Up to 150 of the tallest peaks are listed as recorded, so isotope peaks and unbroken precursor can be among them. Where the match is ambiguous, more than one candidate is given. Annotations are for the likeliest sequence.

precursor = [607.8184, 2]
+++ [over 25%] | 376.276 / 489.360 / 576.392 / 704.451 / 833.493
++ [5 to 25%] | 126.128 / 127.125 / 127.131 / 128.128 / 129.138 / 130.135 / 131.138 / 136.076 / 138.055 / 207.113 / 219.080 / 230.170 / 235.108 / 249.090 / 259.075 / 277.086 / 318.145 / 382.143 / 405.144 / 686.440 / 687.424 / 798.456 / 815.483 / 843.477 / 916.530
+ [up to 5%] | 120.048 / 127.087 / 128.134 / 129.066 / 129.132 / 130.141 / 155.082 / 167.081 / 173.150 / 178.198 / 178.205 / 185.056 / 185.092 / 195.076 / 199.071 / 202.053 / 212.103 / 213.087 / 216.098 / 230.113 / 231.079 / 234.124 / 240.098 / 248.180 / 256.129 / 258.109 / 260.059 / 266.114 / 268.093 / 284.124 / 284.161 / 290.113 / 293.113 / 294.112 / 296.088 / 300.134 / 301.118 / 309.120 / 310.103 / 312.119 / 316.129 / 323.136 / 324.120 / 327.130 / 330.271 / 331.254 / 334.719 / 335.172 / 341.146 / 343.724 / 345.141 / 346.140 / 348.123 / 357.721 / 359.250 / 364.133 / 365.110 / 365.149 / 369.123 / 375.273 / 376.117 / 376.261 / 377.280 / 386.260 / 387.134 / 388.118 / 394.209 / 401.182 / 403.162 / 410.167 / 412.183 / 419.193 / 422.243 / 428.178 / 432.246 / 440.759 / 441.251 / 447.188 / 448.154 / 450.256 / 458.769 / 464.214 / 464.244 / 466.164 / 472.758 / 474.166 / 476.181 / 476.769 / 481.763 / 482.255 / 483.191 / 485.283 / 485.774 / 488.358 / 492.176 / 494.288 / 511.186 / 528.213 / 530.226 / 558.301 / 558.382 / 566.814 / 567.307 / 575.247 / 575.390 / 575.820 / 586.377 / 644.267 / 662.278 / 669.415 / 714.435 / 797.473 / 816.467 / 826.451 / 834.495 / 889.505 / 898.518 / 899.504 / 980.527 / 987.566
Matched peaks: y1 +K[TMT6plex] 376.276, y2 +I 489.360, y3 +S 576.392, y4 +Q 704.451, y5 +E 833.493, y6 +M[Oxidation] 980.527, b2 +YA 235.108, b3 +M[Oxidation] 382.143, b4 +E 511.186, y1-NH3 359.250, y3-H2O 558.382, y4-H2O 686.440, y4-NH3 687.424, y4-H2O++ 343.724, y5-H2O 815.483, y5-NH3 816.467, y6-CH4SO 916.530, y6-H2O++ 481.763, y6-NH3++ 482.255, y7-CH4SO 987.566, b3-CH4SO 318.145, b3-H2O 364.133, b4-CH4SO 447.188, b5-CH4SO 575.247, b6-CH4SO 662.278, a2 207.113, a4 483.191, precursor-CH4SO++ 575.820, int QS 216.098, int AM[Oxidation] 219.080, int EQ-CO 230.113, int EQ-H2O 240.098, int M[Oxidation]E-CO 249.090, int EQ 258.109, int M[Oxidation]E-H2O 259.075, int M[Oxidation]E 277.086, int EQS-H2O 327.130, int EQS 345.141, int AM[Oxidation]E 348.123, int M[Oxidation]EQ-H2O 387.134, int M[Oxidation]EQ 405.144, int AM[Oxidation]EQ 476.181, int M[Oxidation]EQS 492.176, immonium Y 136.076, cleaved tag 230.170, reporter 126.128, reporter 127.125, reporter 127.131, reporter 128.128, reporter 128.134, reporter 129.132, reporter 129.138, reporter 130.135, reporter 130.141, reporter 131.138, y1 iso1 377.280, y5 iso1 834.495
Top hit: YAM[Oxidation]EQSIK[TMT6plex] - 99%
Modifications: oxidation on M3 and a TMT 6/10/11-plex tag on K8 | Chemical formula: C50[13C]4H88N11[15N]O17S | Theoretical neutral mass: 1213.6216 Da | Explained intensity: 81% | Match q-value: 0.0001 | Taxon: Mus musculus | Order not fixed by the main ion series: Y1-A2

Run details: Taxonomy: Mus musculus. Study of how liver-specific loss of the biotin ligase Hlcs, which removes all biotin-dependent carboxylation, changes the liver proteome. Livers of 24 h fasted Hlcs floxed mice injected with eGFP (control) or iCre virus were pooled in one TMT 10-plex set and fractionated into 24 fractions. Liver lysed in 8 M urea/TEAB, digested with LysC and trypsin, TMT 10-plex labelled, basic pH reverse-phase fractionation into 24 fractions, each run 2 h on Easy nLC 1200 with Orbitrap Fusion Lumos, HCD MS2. The digesting enzyme was trypsin. Setup: Orbitrap Fusion Lumos, HCD.